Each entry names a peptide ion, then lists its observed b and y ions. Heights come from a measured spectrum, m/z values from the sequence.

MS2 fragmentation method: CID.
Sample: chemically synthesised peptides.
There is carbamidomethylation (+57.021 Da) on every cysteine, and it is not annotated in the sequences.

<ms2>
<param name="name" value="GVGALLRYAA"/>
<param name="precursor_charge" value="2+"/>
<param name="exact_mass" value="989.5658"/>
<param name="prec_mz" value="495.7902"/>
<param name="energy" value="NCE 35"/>
<mz_array>157.10 161.09 214.12 285.16 324.16 353.72 389.23 398.24 415.75 417.75 451.27 467.28 480.26 511.32 593.34 667.42 706.42 777.46 830.49 834.48 901.53</mz_array>
<intensity_array>2 2 2 5 4 1 2 15 11 8 100 10 14 6 25 11 16 2 11 12 3</intensity_array>
<ion>"b2" "y2" "b3" "b4" "y3" "y6++" "y7++" "b5" "b8++" "y8++" "b9++" "y9++" "y4" "b6" "y5" "b7" "y6" "y7" "b8" "y8" "b9"</ion>
</ms2>

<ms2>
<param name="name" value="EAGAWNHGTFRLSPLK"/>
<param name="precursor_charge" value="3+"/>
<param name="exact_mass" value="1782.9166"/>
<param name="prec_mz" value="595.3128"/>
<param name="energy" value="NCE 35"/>
<mz_array>201.09 357.25 481.30 509.81 515.22 536.24 557.37 578.34 635.36 714.34 728.40 763.91 792.43 819.41 827.94</mz_array>
<intensity_array>3 5 8 27 2 6 3 34 36 3 100 8 53 41 5</intensity_array>
<ion>"b2" "y3" "y8++" "y9++" "b5" "b10++" "y5" "y10++" "y11++" "b13++" "y12++" "y13++" "y14++" "b15++" "y15++"</ion>
</ms2>

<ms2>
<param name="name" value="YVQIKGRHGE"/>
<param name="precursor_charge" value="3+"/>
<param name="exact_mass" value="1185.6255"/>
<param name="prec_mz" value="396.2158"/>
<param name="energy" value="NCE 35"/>
<mz_array>263.14 278.14 342.14 462.75 491.78 512.29 520.29 555.26 683.36</mz_array>
<intensity_array>13 1 7 100 3 36 5 5 2</intensity_array>
<ion>"b2" "y5++" "y3" "y8++" "b8++" "y9++" "b9++" "y5" "y6"</ion>
</ms2>

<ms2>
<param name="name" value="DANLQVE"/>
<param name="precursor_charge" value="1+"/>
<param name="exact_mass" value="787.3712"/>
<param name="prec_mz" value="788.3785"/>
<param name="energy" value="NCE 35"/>
<mz_array>301.11 375.19 414.20 488.27 542.26 602.31 641.33</mz_array>
<intensity_array>9 10 21 3 35 4 100</intensity_array>
<ion>"b3" "y3" "b4" "y4" "b5" "y5" "b6"</ion>
</ms2>